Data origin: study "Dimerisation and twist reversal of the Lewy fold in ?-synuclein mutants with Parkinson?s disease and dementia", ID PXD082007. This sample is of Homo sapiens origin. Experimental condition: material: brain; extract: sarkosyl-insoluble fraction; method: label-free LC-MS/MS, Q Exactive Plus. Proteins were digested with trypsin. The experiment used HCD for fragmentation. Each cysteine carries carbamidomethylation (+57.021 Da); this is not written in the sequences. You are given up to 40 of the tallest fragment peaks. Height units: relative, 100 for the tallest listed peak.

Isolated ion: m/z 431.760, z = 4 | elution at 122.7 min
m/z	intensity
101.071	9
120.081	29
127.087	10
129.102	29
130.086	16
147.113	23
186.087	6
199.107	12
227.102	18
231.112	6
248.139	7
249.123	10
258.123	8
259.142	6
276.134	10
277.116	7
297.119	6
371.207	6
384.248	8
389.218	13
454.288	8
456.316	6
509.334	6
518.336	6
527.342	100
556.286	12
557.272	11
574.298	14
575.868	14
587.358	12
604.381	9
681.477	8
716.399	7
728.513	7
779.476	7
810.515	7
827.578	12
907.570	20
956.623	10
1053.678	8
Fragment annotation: 147.113 is y1 | 728.513 is y6 | 827.578 is y7 | 956.623 is y8 | 1053.678 is y9 | 527.342 is y9 2+ | 575.868 is y10 2+ | 384.248 is y10 3+ | 604.381 is y11 2+ | 276.134 is b2 | 389.218 is b3 | 574.298 is b5 | 129.102 is y1-H2O | 130.086 is y1-NH3 | 518.336 is y9-H2O 2+ | 258.123 is b2-H2O | 371.207 is b3-H2O | 556.286 is b5-H2O | 557.272 is b5-NH3 | 101.071 is a1 | 248.139 is a2 | 186.087 is int. QG | 199.107 is int. PE-CO | 227.102 is int. PE | 120.081 is immonium F
Putative peptide: QFIQGPPEVIRALKK, probability 99%
Mods: none; Elemental formula: C80H134N22O20; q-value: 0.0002; From protein: Ethylmalonyl-CoA decarboxylase (ECHDC1, Q9NTX5); Protein positions: 251-265; Observed mass: 1723.011 Da